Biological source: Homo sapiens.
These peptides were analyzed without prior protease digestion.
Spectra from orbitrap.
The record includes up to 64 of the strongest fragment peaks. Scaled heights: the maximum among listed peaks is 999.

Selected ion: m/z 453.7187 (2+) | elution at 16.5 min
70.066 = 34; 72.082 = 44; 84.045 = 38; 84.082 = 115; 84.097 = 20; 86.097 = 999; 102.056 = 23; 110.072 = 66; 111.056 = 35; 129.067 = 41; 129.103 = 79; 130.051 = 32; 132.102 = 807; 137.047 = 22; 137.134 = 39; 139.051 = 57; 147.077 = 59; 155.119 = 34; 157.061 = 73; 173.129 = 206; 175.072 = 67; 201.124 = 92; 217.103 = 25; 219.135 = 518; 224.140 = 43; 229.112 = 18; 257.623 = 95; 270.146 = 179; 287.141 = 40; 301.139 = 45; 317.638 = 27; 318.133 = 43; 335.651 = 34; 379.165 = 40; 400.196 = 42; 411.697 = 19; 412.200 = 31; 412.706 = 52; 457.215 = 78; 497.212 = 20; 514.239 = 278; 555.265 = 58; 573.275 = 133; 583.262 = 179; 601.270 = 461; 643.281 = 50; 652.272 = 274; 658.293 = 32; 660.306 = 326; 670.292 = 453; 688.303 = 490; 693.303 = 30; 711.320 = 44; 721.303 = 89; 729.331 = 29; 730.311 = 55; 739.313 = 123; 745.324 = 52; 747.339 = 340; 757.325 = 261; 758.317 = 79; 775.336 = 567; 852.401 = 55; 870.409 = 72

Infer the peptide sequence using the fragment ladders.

The neutral mass is 905.423 Da for the 2+ precursor at m/z 453.7187.

b ladder (N-terminus first), start = proton (1.007):
b? 400.196: +399.189 = an open gap
b? 457.215: +57.019 = G
b? 514.239: +57.024 = G
b? 601.270: +87.031 = S
b? 688.303: +87.033 = S
b? 775.336: +87.033 = S
Spacing between the final b ion and MH+ minus water: 113.08 = L/I

Result: {399.189}GGSSSL, incomplete where a mass is shown. Each L may be isoleucine.

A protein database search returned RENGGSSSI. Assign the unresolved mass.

The gap of 399.189 is REN, calculated 399.187.
Calculated mass 905.420 Da; observed 905.423 Da.

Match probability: 99%
Peak assignments: 84.045 [immonium E-H2O], 86.097 [immonium L/I], 102.056 [immonium E], 132.102 [y1], 147.077 [internal SS-CO], 157.061 [internal SS-H2O], 175.072 [internal SS], 201.124 [y2-H2O], 219.135 [y2], 229.112 [b4^2], 257.623 [b5^2], 301.139 [b6^2], 335.651 [b7-H2O^2], 379.165 [b8-H2O^2], 400.196 [b3], 457.215 [b4], 497.212 [b5-NH3], 514.239 [b5], 573.275 [a6], 583.262 [b6-H2O], 601.270 [b6], 660.306 [a7], 670.292 [b7-H2O], 688.303 [b7], 747.339 [a8], 757.325 [b8-H2O], 775.336 [b8]